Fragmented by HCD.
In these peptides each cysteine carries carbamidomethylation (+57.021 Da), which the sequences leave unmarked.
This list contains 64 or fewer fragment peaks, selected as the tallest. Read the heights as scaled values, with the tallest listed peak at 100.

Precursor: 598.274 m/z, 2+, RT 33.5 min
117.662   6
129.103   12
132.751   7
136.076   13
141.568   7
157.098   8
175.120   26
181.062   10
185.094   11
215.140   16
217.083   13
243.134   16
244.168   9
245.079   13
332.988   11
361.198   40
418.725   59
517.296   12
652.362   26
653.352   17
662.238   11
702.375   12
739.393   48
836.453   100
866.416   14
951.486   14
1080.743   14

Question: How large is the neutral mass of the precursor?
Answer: Evaluating 2 × (m/z − 1.00728) gives 1194.533 Da.

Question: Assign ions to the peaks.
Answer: y1 at 175.120; y2 at 361.198; y4 at 652.362; y5 at 739.393; y6 at 836.453; y6++ at 418.725; y7 at 951.486; b2 at 245.079; a2 at 217.083; int PS-CO at 157.098; int PS at 185.094; immonium Y at 136.076

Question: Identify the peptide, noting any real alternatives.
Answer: DEDPSYKWR
Reliability: 99%
Other candidates: nothing close

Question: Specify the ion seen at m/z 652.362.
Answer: m/z 652.362 is labelled y4, which refers to the last 4 residues (YKWR), charge 1+.

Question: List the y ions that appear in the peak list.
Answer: y1, y2, y4, y5, y6 and y7.

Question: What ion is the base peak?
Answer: Assignment for m/z 836.453: y6, i.e. the last 6 residues (PSYKWR), charge 1+.